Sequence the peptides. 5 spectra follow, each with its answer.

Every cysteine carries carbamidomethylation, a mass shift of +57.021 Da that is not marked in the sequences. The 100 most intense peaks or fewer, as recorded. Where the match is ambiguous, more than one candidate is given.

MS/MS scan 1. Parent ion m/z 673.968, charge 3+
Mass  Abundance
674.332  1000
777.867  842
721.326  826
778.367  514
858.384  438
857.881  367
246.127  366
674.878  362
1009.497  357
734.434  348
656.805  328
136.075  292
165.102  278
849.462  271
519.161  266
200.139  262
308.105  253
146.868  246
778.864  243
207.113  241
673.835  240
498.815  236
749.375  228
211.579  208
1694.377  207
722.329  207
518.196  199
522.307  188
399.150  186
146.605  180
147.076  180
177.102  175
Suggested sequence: ASFCLEDSTCDFGNLKR, probability 0.90
Chemical formula: C84H130N24O30S2; Order not shown by the fragments: A1-F3, D7-T9, F12-R17
Assignments: 200.139 (y3-NH3^2), 308.105 (internal FC), 518.196 (internal CLED), 656.805 (y11^2), 721.326 (y12^2), 734.434 (y6), 777.867 (y13^2), 778.367 (y13^2 13C), 778.864 (y13^2 13C2), 849.462 (y7), 857.881 (y14^2), 858.384 (y14^2 13C), 1009.497 (y8)

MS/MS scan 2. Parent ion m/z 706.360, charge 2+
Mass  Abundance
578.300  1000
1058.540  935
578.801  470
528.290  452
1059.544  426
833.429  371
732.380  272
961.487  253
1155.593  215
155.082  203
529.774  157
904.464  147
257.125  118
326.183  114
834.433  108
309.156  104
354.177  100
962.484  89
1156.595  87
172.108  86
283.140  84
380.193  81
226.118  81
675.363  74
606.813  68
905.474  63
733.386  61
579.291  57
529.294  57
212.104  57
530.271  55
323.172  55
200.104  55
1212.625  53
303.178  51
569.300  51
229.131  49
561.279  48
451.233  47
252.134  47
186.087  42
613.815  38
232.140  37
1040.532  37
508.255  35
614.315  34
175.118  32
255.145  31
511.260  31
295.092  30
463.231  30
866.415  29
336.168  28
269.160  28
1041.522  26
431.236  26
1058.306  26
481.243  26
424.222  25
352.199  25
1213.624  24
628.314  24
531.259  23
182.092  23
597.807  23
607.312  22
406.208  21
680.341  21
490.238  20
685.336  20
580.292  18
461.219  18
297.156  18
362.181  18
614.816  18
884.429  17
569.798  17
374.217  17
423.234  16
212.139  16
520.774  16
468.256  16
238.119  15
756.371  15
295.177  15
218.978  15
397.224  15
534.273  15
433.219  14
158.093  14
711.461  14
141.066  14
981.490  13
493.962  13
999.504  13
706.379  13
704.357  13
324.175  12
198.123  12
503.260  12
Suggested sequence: GAAGPPGATGFPGAAGR, probability 0.99
Chemical formula: C61H94N20O19; Order not shown by the fragments: G1-A3
Assignments: 155.082 (internal GP), 158.093 (y1-NH3), 172.108 (a3), 175.118 (y1), 182.092 (b3-H2O), 200.104 (b3), 226.118 (internal AGP), 229.131 (a4), 232.140 (y2), 252.134 (internal GPP), 257.125 (b4), 297.156 (internal AAGP), 303.178 (y3), 309.156 (internal GPPG), 323.172 (internal AGPP), 324.175 (internal AGPP 13C), 326.183 (a5), 336.168 (b5-H2O), 354.177 (b5), 374.217 (y4), 423.234 (a6), 424.222 (internal PPGAT), 431.236 (y5), 433.219 (b6-H2O), 451.233 (b6), 481.243 (y11^2), 490.238 (b7-H2O), 508.255 (b7), 511.260 (y6-NH3), 520.774 (y12-H2O^2), 528.290 (y6), 529.294 (y6 13C), 529.774 (y12^2), 530.271 (y12^2 13C), 531.259 (internal PGATGF), 561.279 (b8-H2O), 569.300 (y13-H2O^2), 569.798 (y13-H2O^2 13C), 578.300 (y13^2), 578.801 (y13^2 13C), 579.291 (b8), 580.292 (b8 13C), 597.807 (y14-H2O^2), 606.813 (y14^2), 607.312 (y14^2 13C), 675.363 (y7), 680.341 (b9), 732.380 (y8), 733.386 (y8 13C), 833.429 (y9), 834.433 (y9 13C), 866.415 (b11-H2O), 884.429 (b11), 904.464 (y10), 905.474 (y10 13C), 961.487 (y11), 962.484 (y11 13C), 981.490 (b12), 1040.532 (y12-H2O), 1041.522 (y12-NH3), 1058.540 (y12), 1059.544 (y12 13C), 1155.593 (y13), 1156.595 (y13 13C), 1212.625 (y14), 1213.624 (y14 13C)

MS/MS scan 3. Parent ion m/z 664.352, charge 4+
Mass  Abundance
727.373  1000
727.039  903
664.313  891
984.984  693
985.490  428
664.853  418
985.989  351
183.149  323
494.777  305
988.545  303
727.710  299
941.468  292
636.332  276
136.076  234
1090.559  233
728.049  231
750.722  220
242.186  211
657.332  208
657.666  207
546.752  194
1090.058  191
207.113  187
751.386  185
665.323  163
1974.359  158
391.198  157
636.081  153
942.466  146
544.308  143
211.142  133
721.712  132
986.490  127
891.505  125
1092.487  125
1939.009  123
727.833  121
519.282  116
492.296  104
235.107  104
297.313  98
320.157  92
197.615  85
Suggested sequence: IKYAPISGGDHAEIDVPKSQQATTK, probability 0.90
Chemical formula: C116H188N32O39; Order not shown by the fragments: P5-I6, G8-D15, K18-K25
Assignments: 136.076 (immonium Y), 207.113 (internal YA-CO), 235.107 (internal YA), 242.186 (b2), 494.777 (y9^2), 544.308 (y10^2), 636.081 (y24^4), 636.332 (y24^4 13C), 727.039 (y21^3), 727.373 (y21^3 13C), 727.710 (y21^3 13C2), 728.049 (y21^3 13C3), 750.722 (y22^3), 891.505 (y8), 941.468 (y18^2), 984.984 (y19^2), 985.490 (y19^2 13C), 985.989 (y19^2 13C2), 986.490 (y19^2 13C3), 988.545 (y9), 1090.058 (y21^2), 1090.559 (y21^2 13C)

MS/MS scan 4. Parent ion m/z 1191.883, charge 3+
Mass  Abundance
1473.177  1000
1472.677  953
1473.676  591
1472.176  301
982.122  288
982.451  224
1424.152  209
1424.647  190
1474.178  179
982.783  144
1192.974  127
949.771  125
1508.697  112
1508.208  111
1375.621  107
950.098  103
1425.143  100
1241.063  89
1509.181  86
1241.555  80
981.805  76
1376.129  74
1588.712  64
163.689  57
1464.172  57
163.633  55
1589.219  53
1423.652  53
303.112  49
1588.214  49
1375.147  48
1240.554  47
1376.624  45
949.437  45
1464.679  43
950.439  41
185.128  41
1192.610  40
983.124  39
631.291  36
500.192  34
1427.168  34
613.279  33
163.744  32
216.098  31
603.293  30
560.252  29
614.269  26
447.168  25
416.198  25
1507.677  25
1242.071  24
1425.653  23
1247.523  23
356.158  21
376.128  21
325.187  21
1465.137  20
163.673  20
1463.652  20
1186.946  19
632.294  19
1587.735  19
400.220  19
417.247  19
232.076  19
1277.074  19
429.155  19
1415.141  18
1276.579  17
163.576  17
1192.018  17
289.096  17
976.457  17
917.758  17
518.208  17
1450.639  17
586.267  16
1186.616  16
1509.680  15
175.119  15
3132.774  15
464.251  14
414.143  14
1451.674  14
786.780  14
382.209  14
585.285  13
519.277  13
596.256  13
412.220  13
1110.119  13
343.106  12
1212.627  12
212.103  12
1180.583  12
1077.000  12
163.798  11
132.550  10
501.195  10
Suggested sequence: ALSQCAPPPTAPACTELVREPGCGCCLTCALR, probability 0.90
Chemical formula: C145H241N45O48S6; Order not shown by the fragments: A1-L2, S3-Q4, P9-A11, P12-T28, C29-L31
Assignments: 175.119 (y1), 185.128 (b2), 376.128 (internal SQC), 382.209 (b4-H2O), 400.220 (b4), 447.168 (internal SQCA), 464.251 (internal PPPTA), 519.277 (y4), 560.252 (b5), 603.293 (y5-NH3), 613.279 (b6-H2O), 614.269 (b6-NH3), 631.291 (b6), 632.294 (b6 13C), 1240.554 (y21^2), 1241.063 (y21^2 13C), 1241.555 (y21^2 13C2), 1375.147 (y24^2), 1415.141 (y25-NH3^2), 1423.652 (y25^2), 1463.652 (y26-NH3^2), 1472.176 (y26^2), 1472.677 (y26^2 13C), 1473.177 (y26^2 13C2), 1473.676 (y26^2 13C3), 1507.677 (y27^2), 1587.735 (y28^2)

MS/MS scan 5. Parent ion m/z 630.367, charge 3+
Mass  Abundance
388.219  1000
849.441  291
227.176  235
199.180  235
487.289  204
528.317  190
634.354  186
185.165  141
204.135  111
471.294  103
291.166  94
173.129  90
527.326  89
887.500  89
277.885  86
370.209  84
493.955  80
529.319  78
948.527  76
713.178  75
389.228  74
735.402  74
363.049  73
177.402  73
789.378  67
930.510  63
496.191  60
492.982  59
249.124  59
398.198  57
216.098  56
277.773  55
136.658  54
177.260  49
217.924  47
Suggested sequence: ILVNSITSLVNTFVPSGK, probability 0.99
Chemical formula: C86H145N21O26; Order not shown by the fragments: V3-S5, I6-L9, G17-K18
Assignments: 199.180 (a2), 204.135 (y2), 216.098 (internal NT), 227.176 (b2), 249.124 (internal TF), 291.166 (y3), 370.209 (y4-H2O), 388.219 (y4), 487.289 (y5), 527.326 (b5), 634.354 (y6), 735.402 (y7), 849.441 (y8), 930.510 (y9-H2O), 948.527 (y9)

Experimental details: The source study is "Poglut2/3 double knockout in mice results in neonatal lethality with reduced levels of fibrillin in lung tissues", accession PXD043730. The sample was taken from Mus musculus. The study tests how loss of POGLUT2/3-mediated O-glucosylation affects fibrillins and other extracellular matrix proteins in mice. Primary fibroblasts from Poglut2/3 double knockout and wild-type mice were cultured, and conditioned medium and deposited extracellular matrix were analysed by glycoproteomics and label-free proteomics. The protein sample was treated with trypsin for digestion. Setup: Q Exactive, HCD.